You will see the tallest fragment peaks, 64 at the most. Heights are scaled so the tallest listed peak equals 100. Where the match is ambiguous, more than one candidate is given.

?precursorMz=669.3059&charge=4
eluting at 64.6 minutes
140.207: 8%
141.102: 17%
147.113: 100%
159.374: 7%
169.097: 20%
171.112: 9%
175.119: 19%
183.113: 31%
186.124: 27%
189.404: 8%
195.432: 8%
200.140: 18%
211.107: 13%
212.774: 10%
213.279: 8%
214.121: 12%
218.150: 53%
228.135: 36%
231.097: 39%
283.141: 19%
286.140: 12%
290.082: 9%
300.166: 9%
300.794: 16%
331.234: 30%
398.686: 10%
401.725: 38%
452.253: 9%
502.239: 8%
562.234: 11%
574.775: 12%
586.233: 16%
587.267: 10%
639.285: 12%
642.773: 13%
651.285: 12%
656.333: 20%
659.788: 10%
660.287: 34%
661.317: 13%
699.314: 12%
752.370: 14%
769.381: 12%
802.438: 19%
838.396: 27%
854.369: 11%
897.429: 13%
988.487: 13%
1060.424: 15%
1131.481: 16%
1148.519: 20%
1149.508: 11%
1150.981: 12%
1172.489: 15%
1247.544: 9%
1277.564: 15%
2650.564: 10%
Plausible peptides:
* INK(+57.02)EC(+57.02)C(+57.02)HGDLLEC(+57.02)ADDRAELAK, 0.70
* INKEC(+57.02)C(+57.02)H(+57.02)GDLLEC(+57.02)ADDRAELAK, 0.15
Localization is not certain.
Source protein: Albumin (Alb, P02770)
Protein positions: 265-286
Organism: Rattus norvegicus
Neutral mass: 2673.194 Da
Assigned peaks, assuming the first:
y1	147.113
y2	218.150
y7^2	401.725
b2	228.135
y3	331.234
y15^2	838.396
y10	1148.519
y7	802.438
a2	200.140
y19^2	1131.481
b9^2	586.233
b19^2	1172.489
y11	1277.564
y13^2	752.370
y9	988.487
b10^2	642.773
b2-NH3	211.107
b11^2	699.314
y11^2	639.285
internal GDL	286.140
y10^2	574.775
y21^3	854.369
internal EC(+57.02)	290.082
internal NK(+57.02)	300.166

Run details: The specimen is from Rattus norvegicus. Sample details: strain: Sprague-Dawley; material: liver; treatment: disulfiram; dose: 100 mg/kg body weight; medium: standard diet; time: 12 weeks. Proteins were digested with trypsin. How were the spectra acquired? On Q Exactive, using HCD.